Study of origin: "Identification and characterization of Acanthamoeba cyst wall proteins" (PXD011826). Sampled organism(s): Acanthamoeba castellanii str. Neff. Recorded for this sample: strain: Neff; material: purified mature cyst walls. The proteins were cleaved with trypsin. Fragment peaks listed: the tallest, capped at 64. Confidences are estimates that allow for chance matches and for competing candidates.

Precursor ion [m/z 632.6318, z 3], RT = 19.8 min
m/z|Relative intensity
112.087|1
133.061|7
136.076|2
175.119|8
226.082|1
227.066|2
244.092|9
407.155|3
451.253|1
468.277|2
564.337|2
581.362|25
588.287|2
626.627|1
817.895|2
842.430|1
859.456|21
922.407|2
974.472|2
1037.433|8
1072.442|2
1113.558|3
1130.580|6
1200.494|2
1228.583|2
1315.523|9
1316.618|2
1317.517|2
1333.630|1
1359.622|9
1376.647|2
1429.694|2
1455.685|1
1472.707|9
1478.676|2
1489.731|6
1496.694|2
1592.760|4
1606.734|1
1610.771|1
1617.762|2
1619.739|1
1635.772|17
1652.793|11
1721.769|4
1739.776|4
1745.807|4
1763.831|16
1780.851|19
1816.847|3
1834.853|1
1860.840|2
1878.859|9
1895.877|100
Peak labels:
y1+	175.119
y3+	468.277
y4+	581.362
y6+	859.456
y7+	974.472
y8+	1130.580
y10+	1376.647
y11+	1489.731
y12+	1652.793
y13+	1780.851
b2+	244.092
b3+	407.155
b7+	922.407
b8+	1037.433
b9+	1200.494
b10+	1315.523
b13+	1721.769
y3-NH3+	451.253
y4-NH3+	564.337
y6-NH3+	842.430
y8-NH3+	1113.558
y9-NH3+	1228.583
y10-NH3+	1359.622
y11-NH3+	1472.707
y12-NH3+	1635.772
y12-H2O++	817.895
y13-NH3+	1763.831
b2-H2O+	226.082
b2-NH3+	227.066
p-H2O+++	626.627
p+	1895.877
imm. R-NH3	112.087
imm. Y	136.076
Proposed sequence: DQYLMDRDYDLHRR
How sure: 99%
Calculated monoisotopic mass: 1894.8744 Da
Mass error: -0.5 ppm
Matched intensity: 85%
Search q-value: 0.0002
From protein: Hsp20/alpha crystallin superfamily protein (ACA1_209250, L8GZP5)
Residues: 35-48
Precursor neutral mass: 1894.874 Da
Residues the ladder does not order: M5-D6, H12-R13